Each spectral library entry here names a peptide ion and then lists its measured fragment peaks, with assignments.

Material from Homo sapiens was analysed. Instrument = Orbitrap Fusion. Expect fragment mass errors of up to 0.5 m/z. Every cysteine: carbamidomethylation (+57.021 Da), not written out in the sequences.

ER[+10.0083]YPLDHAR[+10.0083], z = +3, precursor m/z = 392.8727
110.10:100.0 [Imm-H]
149.00:72.5
137.10:39.9
120.07:39.6
459.18:39.5 [b3]
185.09:38.5 [y1]
149.96:38.4
296.14:37.8 [b2]
136.10:31.3 [Imm-Y]
167.04:28.1 [y1-H2O]
256.16:25.0 [y2]
129.10:21.2
279.12:20.9 [b2-NH3 or b4^2]
508.22:18.8 [y4]
155.05:16.9
253.10:15.7
431.19:15.4 [a3]
235.07:14.8
207.10:13.5
197.16:12.6
441.15:12.1 [y7^2 or b3-H2O]
460.11:11.8 [b3+i]
175.04:11.8
199.05:11.7
195.09:11.5
130.07:10.9
254.23:10.4
278.15:10.3 [b2-H2O]
209.05:10.2
442.31:10.2
238.11:10.1 [y2-H2O]
375.18:10.0 [y3-H2O]
111.12:9.3
227.10:9.3
324.08:9.3
425.10:8.7
351.15:8.6
122.07:8.6
307.28:8.5
240.16:8.4
115.06:8.4
426.02:8.3
183.13:8.3
424.25:8.2
249.21:8.1
458.40:8.1
295.11:8.0
280.25:7.9
166.00:7.8
288.08:7.8
212.17:7.8
358.15:7.7
127.09:7.7
395.13:7.7
237.11:7.6
282.11:7.5
255.17:7.5
187.08:7.4
303.26:7.4
225.07:7.3
374.06:7.3
138.10:7.1
432.22:6.9
264.92:6.9
How sure: very strong, 98%

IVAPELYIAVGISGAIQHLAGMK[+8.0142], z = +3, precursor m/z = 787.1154
185.14:100.0 [a2]
1051.50:78.6 [b10-H2O]
213.12:62.1 [b2]
1290.71:61.8 [y13]
1120.54:57.4 [y11]
1052.51:56.9 [b10-H2O+i]
227.10:54.0
1061.59:46.0
340.12:42.6
1062.51:33.8
1291.60:28.8 [y13+i]
1121.57:28.1 [y11+i]
503.24:26.9
1460.66:26.8 [y15]
199.14:25.6
247.06:24.5
835.36:24.3
1461.72:23.7 [y15+i]
1033.52:23.4 [y10]
526.51:22.5
687.30:22.0
825.46:21.8
574.35:21.2
532.23:20.9
1389.71:20.7 [y14]
1053.52:20.3
560.54:19.7
475.22:19.4
664.35:19.3 [y6]
298.14:17.8
954.41:17.6
1292.64:17.4
688.38:17.3
695.39:17.0 [y14^2]
792.51:17.0 [y7]
965.40:16.7
905.44:15.9 [y8]
869.72:15.9
1034.55:15.8 [y10+i]
284.32:15.2
948.47:15.1
228.01:15.0
976.49:14.8 [y9]
1390.68:14.8 [y14+i]
1063.54:14.8
606.23:14.5
219.06:14.1
1047.42:13.6
504.10:13.6
360.22:13.5
793.38:13.5
617.26:13.5 [y12^2]
1224.65:13.1
955.56:13.0
758.52:12.9
755.35:12.7
1122.61:12.6
646.17:12.6
243.13:12.5
616.20:12.5
348.25:12.3
588.39:12.1
186.06:12.1
953.35:12.0
How sure: very strong, 99%

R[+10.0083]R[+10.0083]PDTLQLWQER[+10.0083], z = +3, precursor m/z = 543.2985
273.14:100.0 [b4^2]
185.11:47.8 [y1]
628.27:39.4 [y4]
383.23:38.4
444.29:32.1 [b7^2]
741.39:28.8 [y5]
624.31:28.5
537.37:24.7 [p-H2O^3]
1083.54:23.8 [y8]
528.73:22.9
771.42:21.0
201.08:20.0
783.06:19.9
869.44:19.1 [y6]
187.08:19.0
137.05:18.9
708.39:18.8
159.07:18.8 [Imm-W]
820.45:18.7
500.95:18.4 [b8^2]
237.14:18.1
1084.53:17.7 [y8+i]
772.36:17.1
442.34:16.8 [y3]
199.11:16.2
167.04:15.7 [b2^2 or y1-H2O]
625.31:15.6
657.91:15.3 [b10^2]
296.25:15.3
173.08:15.1
821.47:15.0
314.17:14.7 [y2]
707.34:14.7
629.24:14.7 [y4+i]
323.70:14.0 [b5^2]
885.39:13.7
496.36:13.4
852.41:13.4 [y6-NH3]
272.31:12.3
430.11:12.1
858.43:12.0
527.33:11.9 [b4-H2O]
841.35:11.9
486.72:11.9
186.06:11.8
224.39:11.7
594.01:11.3 [b9^2]
344.18:10.8
183.13:10.8
722.49:10.7 [b11^2 or y11-H2O^2]
180.07:10.6
742.34:10.6 [y5+i]
155.02:10.5
482.29:10.5
982.45:10.4 [y7]
620.30:10.4
380.16:10.4 [b6^2]
268.12:10.0
610.28:9.6 [y4-H2O]
497.29:9.3
315.11:9.2
443.35:8.8
758.42:8.8
136.08:8.8
How sure: very strong, 99%